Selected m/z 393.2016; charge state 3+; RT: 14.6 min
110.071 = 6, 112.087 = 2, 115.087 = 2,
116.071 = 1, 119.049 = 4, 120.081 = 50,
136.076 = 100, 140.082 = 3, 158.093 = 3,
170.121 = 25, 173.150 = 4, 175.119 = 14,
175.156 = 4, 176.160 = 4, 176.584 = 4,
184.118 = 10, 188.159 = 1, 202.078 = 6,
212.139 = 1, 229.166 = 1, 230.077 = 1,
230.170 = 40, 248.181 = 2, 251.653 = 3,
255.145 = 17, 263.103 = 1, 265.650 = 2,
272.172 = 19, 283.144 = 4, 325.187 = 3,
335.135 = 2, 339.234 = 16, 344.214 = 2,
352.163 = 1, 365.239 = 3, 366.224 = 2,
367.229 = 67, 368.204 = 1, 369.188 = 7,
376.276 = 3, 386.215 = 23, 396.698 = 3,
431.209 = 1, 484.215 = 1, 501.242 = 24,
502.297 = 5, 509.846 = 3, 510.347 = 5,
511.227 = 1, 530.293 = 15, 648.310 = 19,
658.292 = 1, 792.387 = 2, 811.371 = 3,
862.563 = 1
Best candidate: (+229.16)-HYFDNPR (0.99)
PTMs: a TMT 6/10/11-plex tag on the N-terminus | Chemical formula: C51[13C]4H77N14[15N]O14 | Calculated monoisotopic mass: 1176.5879 Da | Matched intensity: 82% | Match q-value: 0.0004 | Measured neutral mass: 1176.583 Da
Fragment matches: 175.12 -> y1+, 272.17 -> y2+, 386.22 -> y3+, 501.24 -> y4+, 648.31 -> y5+, 811.37 -> y6+, 367.23 -> b1+, 184.12 -> b1++, 530.29 -> b2+, 265.65 -> b2++, 792.39 -> b4+, 396.70 -> b4++, 158.09 -> y1-NH3+, 255.15 -> y2-NH3+, 368.20 -> y3-H2O+, 369.19 -> y3-NH3+, 484.22 -> y4-NH3+, 339.23 -> a1+, 502.30 -> a2+, 230.08 -> DN internal, 263.10 -> FD internal, 110.07 -> Imm-H, 112.09 -> Imm-R-NH3, 120.08 -> Imm-F, 136.08 -> Imm-Y, 230.17 -> whole tag

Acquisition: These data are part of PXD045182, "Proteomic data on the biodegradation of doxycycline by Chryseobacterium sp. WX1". The sample originates from Chryseobacterium sp. P567. The sample: strain: WX1; material: cells; time: 24 h; medium: doxycycline degradation medium. The peptides come from proteins digested with trypsin. Spectra were acquired by HCD fragmentation; the instrument was Orbitrap Exploris 480.